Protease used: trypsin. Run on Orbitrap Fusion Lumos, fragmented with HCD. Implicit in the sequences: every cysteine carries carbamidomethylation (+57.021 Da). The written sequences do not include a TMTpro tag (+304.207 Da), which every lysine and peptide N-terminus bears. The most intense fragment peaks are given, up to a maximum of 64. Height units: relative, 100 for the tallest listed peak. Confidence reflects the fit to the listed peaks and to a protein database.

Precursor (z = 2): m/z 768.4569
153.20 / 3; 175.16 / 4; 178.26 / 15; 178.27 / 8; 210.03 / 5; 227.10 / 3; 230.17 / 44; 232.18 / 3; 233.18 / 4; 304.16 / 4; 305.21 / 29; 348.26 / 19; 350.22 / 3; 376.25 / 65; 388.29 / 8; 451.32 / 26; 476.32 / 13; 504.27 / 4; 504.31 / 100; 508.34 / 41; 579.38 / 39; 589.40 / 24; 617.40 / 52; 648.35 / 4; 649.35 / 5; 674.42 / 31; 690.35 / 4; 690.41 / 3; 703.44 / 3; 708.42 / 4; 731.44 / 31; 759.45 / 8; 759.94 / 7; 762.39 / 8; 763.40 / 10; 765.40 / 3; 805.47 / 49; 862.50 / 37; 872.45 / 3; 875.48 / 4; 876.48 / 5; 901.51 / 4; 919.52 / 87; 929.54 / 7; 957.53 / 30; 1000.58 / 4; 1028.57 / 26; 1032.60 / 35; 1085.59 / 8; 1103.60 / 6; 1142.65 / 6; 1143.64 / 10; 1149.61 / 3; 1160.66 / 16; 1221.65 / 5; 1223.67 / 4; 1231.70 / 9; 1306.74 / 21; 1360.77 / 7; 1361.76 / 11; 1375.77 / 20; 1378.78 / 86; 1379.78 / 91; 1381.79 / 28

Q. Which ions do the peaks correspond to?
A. 227.10: int(PE) | 305.21: whole tag | 348.26: a1 | 376.25: b1 | 451.32: y1 | 476.32: a2 | 504.31: b2 | 508.34: y2 | 579.38: y3 | 589.40: a3 | 617.40: b3 | 674.42: b4 | 690.41: y4-H2O | 703.44: a5 | 708.42: y4 | 731.44: b5 | 759.45: prec-H2O^2+ | 759.94: prec-NH3^2+ | 805.47: y5 | 862.50: y6 | 901.51: y7-H2O | 919.52: y7 | 929.54: a7 | 957.53: b7 | 1000.58: a8 | 1028.57: b8 | 1032.60: y8 | 1085.59: b9 | 1142.65: y9-H2O | 1143.64: y9-NH3 | 1160.66: y9

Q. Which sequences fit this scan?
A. {"AQIGGPEAGK": "99%"}